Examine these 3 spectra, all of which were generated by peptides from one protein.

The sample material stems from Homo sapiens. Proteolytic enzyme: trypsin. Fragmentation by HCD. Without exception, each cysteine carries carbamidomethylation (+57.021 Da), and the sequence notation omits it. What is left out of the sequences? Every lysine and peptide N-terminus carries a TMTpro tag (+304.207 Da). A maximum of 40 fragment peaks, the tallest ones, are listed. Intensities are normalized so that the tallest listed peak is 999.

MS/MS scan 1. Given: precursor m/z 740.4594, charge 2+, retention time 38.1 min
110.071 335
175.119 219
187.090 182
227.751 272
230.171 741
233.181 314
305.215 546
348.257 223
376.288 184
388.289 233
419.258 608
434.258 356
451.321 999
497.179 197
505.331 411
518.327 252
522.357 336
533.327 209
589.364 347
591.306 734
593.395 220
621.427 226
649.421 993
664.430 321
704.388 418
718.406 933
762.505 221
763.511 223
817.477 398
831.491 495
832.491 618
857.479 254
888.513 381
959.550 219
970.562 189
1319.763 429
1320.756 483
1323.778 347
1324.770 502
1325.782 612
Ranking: {"NVAELPTK": "probable"}
Ion assignments: y(1) 451.32, y(3) 649.42, y(4) 762.51, b(1) 419.26, b(2) 518.33, b(3) 589.36, b(4) 718.41, b(5) 831.49, cleaved tag 305.22

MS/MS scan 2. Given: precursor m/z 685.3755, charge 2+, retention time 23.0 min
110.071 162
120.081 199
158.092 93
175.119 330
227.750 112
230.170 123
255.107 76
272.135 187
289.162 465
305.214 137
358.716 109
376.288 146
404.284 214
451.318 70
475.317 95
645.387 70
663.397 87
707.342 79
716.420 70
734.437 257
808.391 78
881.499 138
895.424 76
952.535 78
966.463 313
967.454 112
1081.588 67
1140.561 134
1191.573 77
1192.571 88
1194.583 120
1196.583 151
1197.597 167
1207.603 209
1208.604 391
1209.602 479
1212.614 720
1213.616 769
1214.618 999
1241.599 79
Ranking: {"VASTAFAENR": "secure"}
Ion assignments: y(1) 175.12, y(2) 289.16, y(6) 707.34, y(7) 808.39, y(8) 895.42, y(9) 966.46, b(1) 404.28, b(2) 475.32, b(4) 663.40, b(5) 734.44, b(6) 881.50, b(7) 952.54, b(8) 1081.59, y(1)-NH3 158.09, y(2)-NH3 272.14, b(4)-H2O 645.39, b(5)-H2O 716.42, a(1) 376.29, Imm-F 120.08, cleaved tag 305.21

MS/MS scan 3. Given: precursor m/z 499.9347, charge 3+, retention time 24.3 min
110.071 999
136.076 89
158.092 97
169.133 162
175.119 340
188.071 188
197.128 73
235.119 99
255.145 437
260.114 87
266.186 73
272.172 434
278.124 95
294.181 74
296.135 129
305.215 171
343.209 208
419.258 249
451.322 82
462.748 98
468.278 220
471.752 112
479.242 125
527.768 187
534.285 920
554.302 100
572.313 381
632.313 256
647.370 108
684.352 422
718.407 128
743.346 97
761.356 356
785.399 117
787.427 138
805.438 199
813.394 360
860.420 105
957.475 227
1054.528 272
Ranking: {"YTDELATQPR": "secure"}
Ion assignments: y(1) 175.12, y(2) 272.17, y(5) 572.31, b(1) 468.28, b(3) 684.35, b(4) 813.39, y(1)-NH3 158.09, y(2)-NH3 255.15, y(5)-H2O 554.30, a(4) 785.40, Imm-Y 136.08, cleaved tag 305.22

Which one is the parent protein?
Ubiquitin carboxyl-terminal hydrolase 1 (USP1, O94782).

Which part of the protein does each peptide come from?
YTDELATQPR (170-179), NVAELPTK (225-232), VASTAFAENR (690-699).

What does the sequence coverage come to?
28 of 785 residues (4%).